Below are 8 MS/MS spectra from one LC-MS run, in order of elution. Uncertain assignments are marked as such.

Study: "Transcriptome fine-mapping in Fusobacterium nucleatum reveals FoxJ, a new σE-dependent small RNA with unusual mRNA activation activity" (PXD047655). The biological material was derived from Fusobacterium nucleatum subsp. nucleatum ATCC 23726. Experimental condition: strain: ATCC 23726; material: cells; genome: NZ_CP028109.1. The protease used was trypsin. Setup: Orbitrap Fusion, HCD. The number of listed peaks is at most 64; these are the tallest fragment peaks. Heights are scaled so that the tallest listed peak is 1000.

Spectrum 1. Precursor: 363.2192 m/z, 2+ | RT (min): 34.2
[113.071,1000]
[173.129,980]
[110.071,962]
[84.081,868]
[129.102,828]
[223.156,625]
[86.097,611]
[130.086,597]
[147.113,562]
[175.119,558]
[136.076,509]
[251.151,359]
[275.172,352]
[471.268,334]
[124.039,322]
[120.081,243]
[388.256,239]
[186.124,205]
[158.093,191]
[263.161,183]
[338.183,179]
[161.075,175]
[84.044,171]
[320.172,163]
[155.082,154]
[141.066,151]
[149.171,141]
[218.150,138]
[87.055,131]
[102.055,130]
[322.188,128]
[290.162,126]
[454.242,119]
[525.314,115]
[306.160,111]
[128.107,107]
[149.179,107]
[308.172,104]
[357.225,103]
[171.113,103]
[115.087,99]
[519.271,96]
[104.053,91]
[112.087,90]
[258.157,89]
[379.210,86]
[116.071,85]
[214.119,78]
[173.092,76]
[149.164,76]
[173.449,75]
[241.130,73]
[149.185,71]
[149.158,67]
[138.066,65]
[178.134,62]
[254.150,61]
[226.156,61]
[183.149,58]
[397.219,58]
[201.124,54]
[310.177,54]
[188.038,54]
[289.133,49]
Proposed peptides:
#1 SIHIGAK, 95%
Intensity explained: 47%
Source protein: Uridine phosphorylase (deoD, D5RD99)
Stretches of unproven order: S1-I2
Peak identities: 84.08 K-NH3 immonium | 86.10 L/I immonium | 110.07 H immonium | 129.10 y1-H2O | 130.09 y1-NH3 | 147.11 y1 | 173.13 a2 | 201.12 b2 | 218.15 y2 | 263.16 y5^2 | 275.17 y3 | 308.17 internal HIG | 320.17 b3-H2O | 338.18 b3 | 379.21 internal HIGA | 388.26 y4 | 525.31 y5

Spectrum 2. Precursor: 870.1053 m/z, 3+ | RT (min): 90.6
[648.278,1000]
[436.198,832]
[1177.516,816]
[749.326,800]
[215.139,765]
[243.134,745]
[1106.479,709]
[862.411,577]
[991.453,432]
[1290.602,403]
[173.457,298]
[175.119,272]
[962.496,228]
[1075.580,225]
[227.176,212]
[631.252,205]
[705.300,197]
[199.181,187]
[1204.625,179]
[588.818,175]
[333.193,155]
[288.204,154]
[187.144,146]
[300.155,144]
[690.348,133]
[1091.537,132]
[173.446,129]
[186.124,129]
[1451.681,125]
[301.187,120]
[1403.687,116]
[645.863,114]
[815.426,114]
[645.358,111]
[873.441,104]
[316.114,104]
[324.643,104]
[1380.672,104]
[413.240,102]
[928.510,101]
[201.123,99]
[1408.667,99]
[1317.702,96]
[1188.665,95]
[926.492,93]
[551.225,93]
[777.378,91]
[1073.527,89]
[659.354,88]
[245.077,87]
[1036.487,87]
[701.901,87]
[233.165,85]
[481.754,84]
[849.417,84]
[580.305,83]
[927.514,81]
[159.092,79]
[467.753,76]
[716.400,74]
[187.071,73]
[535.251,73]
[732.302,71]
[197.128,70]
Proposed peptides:
#1 IEFGKN[Deamidated]SKGEILLADEITPDTC[Carbamidomethyl]R as its M+1 isotope, 90%
Intensity explained: 75%
Source protein: Phosphoribosylaminoimidazole-succinocarboxamide synthase (purC, Q8REV1)
Stretches of unproven order: I1-E2, F3-N6, K8-G9, T21-C22
Peak identities: 175.12 y1 | 186.12 internal GK | 187.07 internal GE | 199.18 internal IL-CO | 215.14 a2 | 227.18 internal IL | 243.13 b2 | 245.08 internal DE | 300.16 internal GEI | 316.11 internal ADE | 324.64 y5^2 | 333.19 internal FGK | 413.24 internal GEIL | 436.20 y3 | 481.75 b9^2 | 551.23 y4 | 631.25 y5-NH3 | 648.28 y5 | 659.35 b12^2 | 690.35 b6 | 732.30 y6-NH3 | 749.33 y6 | 777.38 b7 | 862.41 y7 | 962.50 b9 | 991.45 y8 | 1073.53 b10-H2O | 1091.54 b10 | 1106.48 y9 | 1177.52 y10 | 1204.63 b11 | 1290.60 y11 | 1317.70 b12 | 1403.69 y12

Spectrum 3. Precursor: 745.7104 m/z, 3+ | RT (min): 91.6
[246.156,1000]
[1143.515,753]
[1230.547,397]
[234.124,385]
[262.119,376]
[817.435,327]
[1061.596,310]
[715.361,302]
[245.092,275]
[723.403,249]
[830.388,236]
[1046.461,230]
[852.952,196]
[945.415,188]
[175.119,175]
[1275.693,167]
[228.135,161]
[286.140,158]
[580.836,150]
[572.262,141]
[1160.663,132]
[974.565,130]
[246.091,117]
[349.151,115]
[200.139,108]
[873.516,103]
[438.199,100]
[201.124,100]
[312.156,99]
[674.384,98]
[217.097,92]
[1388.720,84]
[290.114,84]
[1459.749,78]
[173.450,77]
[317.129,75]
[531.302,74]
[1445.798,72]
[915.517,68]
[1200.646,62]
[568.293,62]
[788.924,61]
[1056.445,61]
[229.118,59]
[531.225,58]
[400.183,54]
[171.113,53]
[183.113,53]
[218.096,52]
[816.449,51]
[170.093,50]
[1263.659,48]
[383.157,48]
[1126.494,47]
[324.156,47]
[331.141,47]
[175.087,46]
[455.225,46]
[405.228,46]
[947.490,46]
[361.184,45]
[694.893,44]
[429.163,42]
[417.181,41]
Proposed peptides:
#1 GDLNMAGMGLDVSTGK[Methyl]TIVDAR, 85%
Intensity explained: 42%
Source protein: Outer membrane autotransporter barrel domain protein (HMPREF0397_1639, D5REK4)
Stretches of unproven order: G1-L3, G15-K16, T17-V19
Peak identities: 175.12 y1 | 246.09 internal GMG | 246.16 y2 | 286.14 b3 | 317.13 internal NMA | 361.18 y3 | 383.16 b4-NH3 | 400.18 b4 | 417.18 internal MGLD | 531.23 b5 | 531.30 y10^2 | 580.84 y11^2 | 674.38 y6 | 694.89 y13^2 | 723.40 y14^2 | 788.92 y15^2 | 817.44 y16^2 | 852.95 y17^2 | 873.52 y8 | 974.57 y9 | 1061.60 y10 | 1160.66 y11 | 1275.69 y12 | 1445.80 y14

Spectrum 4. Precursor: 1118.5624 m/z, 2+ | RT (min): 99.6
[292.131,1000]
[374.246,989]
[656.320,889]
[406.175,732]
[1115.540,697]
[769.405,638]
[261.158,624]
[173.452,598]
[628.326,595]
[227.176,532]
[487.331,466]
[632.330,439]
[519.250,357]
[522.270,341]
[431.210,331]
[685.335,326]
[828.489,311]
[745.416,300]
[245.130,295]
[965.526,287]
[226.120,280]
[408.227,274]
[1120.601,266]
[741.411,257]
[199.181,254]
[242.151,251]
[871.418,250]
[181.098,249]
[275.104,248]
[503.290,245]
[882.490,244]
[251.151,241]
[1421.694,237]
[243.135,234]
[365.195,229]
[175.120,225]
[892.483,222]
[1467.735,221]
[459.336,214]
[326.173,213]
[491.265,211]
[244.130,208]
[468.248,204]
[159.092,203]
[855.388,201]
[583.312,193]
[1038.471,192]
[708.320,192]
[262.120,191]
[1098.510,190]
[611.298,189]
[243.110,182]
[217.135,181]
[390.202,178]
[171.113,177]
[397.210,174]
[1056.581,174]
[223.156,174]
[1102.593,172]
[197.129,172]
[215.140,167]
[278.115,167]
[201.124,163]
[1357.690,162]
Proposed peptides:
#1 YQNLHILTHPFWYNFNK as its M+1 isotope, 99%
Intensity explained: 47%
Source protein: Polysaccharide deacetylase (HMPREF0397_1955, D5RFH0)
Stretches of unproven order: Y1-Q2, L4-H5, T8-H9, P10-F11, N16-K17
Peak identities: 159.09 W immonium | 244.13 y2-NH3 | 261.16 y2 | 275.10 b2-NH3 | 292.13 b2 | 365.20 internal NLH | 406.18 b3 | 408.23 y3 | 431.21 internal PFW | 522.27 y4 | 628.33 a5 | 656.32 b5 | 685.34 y5 | 708.32 internal PFWYN | 741.41 a6 | 769.41 b6 | 855.39 internal PFWYNF | 871.42 y6 | 882.49 b7 | 965.53 b8-H2O | 1098.51 y8-NH3 | 1102.59 b9-H2O | 1115.54 y8 | 1120.60 b9

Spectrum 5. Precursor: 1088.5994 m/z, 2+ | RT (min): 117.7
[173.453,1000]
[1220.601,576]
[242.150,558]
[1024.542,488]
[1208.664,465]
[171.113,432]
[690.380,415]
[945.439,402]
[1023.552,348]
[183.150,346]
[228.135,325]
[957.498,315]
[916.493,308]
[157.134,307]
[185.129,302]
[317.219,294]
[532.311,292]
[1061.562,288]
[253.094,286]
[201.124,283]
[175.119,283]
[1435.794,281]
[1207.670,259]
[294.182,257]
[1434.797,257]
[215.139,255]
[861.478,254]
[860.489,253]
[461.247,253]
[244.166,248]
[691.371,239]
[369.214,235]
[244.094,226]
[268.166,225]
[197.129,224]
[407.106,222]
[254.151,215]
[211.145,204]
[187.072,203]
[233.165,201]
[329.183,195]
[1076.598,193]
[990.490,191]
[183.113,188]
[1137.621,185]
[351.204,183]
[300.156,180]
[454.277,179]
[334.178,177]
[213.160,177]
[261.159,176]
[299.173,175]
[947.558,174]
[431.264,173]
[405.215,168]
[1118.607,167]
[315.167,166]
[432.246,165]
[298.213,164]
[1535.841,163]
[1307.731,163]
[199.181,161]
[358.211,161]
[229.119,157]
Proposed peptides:
#1 IGAMGPLTGAVAIYGISATNGLK as its M+1 isotope, 99%
Intensity explained: 33%
Source protein: Receptor family ligand-binding protein (HMPREF0397_0475, D5RB90)
Stretches of unproven order: I1-G2, M4-L7, G9-V11, A12-I13, G15-I16, S17-A18, G21-K23
Peak identities: 171.11 b2 | 228.14 internal GAV | 242.15 b3 | 268.17 internal GPL | 299.17 internal GAVA | 317.22 y3 | 329.18 internal TGAV | 334.18 internal IYG | 369.21 internal GPLT | 405.22 internal AIYG | 431.26 y4 | 532.31 y5 | 690.38 y7 | 860.49 y9 | 1023.55 y10 | 1207.67 y12 | 1208.66 y12 13C | 1434.80 y15 | 1435.79 y15 13C | 1535.84 y16

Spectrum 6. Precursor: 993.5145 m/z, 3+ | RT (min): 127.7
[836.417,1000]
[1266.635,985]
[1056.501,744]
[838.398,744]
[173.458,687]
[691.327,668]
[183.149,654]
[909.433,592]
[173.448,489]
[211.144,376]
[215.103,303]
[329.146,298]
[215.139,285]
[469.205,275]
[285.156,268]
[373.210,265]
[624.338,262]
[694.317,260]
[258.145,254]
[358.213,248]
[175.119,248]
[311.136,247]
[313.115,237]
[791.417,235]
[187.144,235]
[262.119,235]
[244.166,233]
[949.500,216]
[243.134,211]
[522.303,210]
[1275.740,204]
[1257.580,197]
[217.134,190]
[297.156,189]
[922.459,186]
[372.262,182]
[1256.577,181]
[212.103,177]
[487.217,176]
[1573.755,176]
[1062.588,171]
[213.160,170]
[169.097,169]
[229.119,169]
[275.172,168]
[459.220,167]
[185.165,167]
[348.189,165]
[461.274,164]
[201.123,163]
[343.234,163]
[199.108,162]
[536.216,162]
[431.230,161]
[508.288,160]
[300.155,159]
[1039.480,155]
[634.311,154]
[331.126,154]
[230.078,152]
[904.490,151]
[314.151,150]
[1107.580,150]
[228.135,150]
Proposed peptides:
#1 IGNFMN[Deamidated]GEVHGVPTFTPFSVIFNVKPK as its M+1 isotope, 45%
Peak identities: 244.17 y2 | 285.16 b3 | 358.21 y6-NH3^2 | 372.26 y3 | 1256.58 b12 | 1257.58 b12 13C | 1275.74 y11

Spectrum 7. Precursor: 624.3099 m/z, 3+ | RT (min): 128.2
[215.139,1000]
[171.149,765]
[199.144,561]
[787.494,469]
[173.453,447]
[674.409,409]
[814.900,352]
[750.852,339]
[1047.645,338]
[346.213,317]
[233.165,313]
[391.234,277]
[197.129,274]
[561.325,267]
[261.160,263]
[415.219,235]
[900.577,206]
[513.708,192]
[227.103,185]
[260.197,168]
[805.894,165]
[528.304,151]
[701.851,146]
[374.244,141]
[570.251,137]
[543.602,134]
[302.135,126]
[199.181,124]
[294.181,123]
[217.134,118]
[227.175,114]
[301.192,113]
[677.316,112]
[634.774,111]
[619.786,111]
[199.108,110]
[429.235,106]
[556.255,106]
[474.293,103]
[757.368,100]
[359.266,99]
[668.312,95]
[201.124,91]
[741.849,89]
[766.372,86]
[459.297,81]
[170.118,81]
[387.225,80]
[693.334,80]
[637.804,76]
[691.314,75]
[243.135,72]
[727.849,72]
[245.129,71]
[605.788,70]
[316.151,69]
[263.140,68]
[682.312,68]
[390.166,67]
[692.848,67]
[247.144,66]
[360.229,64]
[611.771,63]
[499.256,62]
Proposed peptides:
#1 EIPEYLEGIGELVPFK with a calcium ion in place of two protons (+37.947 Da) (unlocalised), 35%
Peak identities: 215.14 a2 | 243.14 b2 | 294.18 y2 | 390.17 internal PEY | 391.23 y3 | 543.60 y14^3 | 692.85 y12-H2O^2 | 693.33 y12-NH3^2 | 701.85 y12^2 | 757.37 y13-H2O^2 | 766.37 y13^2 | 805.89 y14-H2O^2 | 814.90 y14^2

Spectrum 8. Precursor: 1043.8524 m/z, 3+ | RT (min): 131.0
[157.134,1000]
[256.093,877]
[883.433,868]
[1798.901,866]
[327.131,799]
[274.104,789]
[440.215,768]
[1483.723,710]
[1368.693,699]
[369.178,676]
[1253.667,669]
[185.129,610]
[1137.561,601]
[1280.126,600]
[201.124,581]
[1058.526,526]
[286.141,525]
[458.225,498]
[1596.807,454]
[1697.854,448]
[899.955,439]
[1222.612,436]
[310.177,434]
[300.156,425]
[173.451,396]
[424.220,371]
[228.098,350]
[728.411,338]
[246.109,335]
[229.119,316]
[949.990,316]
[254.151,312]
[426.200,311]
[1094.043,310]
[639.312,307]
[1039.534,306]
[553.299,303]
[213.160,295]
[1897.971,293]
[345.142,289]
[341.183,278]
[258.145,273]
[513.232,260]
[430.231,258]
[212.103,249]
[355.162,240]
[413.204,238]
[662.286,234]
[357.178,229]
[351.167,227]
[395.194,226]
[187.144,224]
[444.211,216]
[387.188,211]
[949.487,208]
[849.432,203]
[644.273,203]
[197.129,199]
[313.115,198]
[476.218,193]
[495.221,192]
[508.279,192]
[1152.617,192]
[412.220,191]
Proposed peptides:
#1 ALDGTLDGLSASMVTTLDDTLRPFSQNYK, 99%
Intensity explained: 72%
Source protein: 2-hydroxyglutaryl-CoA dehydratase D-component (hgdB, D5RC19)
Stretches of unproven order: A1-L2, G8-L9, S12-M13, P23-F24, S25-Q26, Y28-K29
Peak identities: 157.13 a2 | 185.13 b2 | 201.12 internal LS | 228.10 internal SAS-H2O | 229.12 internal LD | 246.11 internal SAS | 256.09 internal DGT-H2O | 258.15 internal GLS | 274.10 internal DGT | 286.14 internal LDG | 300.16 b3 | 310.18 y2 | 357.18 b4 | 387.19 internal LDGT | 424.22 y3 | 430.23 a5 | 440.22 b5-H2O | 458.23 b5 | 553.30 b6-H2O | 639.31 y5 | 849.43 y14^2 | 883.43 y7 | 899.96 y15^2 | 949.49 y16^2 | 949.99 y16^2 13C | 1039.53 y8 | 1058.53 y18^2 | 1094.04 y19^2 | 1137.56 y20^2 | 1152.62 y9 | 1222.61 y22^2 | 1253.67 y10 | 1280.13 y23^2 | 1368.69 y11 | 1483.72 y12 | 1596.81 y13 | 1697.85 y14 | 1798.90 y15 | 1897.97 y16